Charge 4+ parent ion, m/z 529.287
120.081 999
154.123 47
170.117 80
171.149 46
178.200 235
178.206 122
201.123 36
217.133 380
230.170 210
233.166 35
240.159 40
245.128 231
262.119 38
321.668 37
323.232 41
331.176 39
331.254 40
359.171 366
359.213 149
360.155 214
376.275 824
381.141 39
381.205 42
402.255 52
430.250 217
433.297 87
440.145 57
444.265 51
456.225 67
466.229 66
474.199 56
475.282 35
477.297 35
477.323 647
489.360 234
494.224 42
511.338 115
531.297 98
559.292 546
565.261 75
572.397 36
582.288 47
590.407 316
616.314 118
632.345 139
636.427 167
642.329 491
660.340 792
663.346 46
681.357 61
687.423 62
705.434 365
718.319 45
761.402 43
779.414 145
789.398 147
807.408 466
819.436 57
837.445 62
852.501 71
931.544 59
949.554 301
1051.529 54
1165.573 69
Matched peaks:
376.275 → y1 +K[+229.1629]
477.323 → y2 +T
590.407 → y3 +L
705.434 → y4 +D
852.501 → y5 +F
949.554 → y6 +P
475.282 → y6++
359.213 → b1 +[+229.1629]-E
430.250 → b2 +A
559.292 → b3 +E
660.340 → b4 +T
807.408 → b5 +F
1051.529 → b7 +PF
1165.573 → b8 +N
572.397 → y3-H2O
687.423 → y4-H2O
931.544 → y6-H2O
642.329 → b4-H2O
789.398 → b5-H2O
402.255 → a2
531.297 → a3
632.345 → a4
779.414 → a5
217.133 → internal-FP-CO
245.128 → internal-FP
262.119 → internal-FN
359.171 → internal-PFN
360.155 → internal-PFD
456.225 → internal-PFNP
474.199 → internal-NPFD
718.319 → internal-PFNPFD
120.081 → imm(F)
230.170 → cleaved tag
Best match: [+229.1629]-EAETFPFNPFDLTK[+229.1629]
Confidence in the match: 99%
Next best: nothing close
Modified residues: a TMT 6/10/11-plex tag on the N-terminus and a TMT 6/10/11-plex tag on K14
Formula: C94[13C]8H150N18[15N]2O28
Intensity explained: 79%
Bond coverage: 12 of 13
Measured neutral mass: 2113.119 Da
Order not shown by the fragments: P6-F7

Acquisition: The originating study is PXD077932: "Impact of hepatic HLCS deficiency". The sample analysed here came from Mus musculus. Experimental condition: run type: fraction series; material: liver; genotype: Hlcs floxed; time: 24 h fasted; tmt mix: eGFP-injected control and iCre-injected Hlcs liver knockout; fraction: 8. Digestion enzyme: trypsin. The instrument was Orbitrap Fusion Lumos, and the fragmentation method was HCD.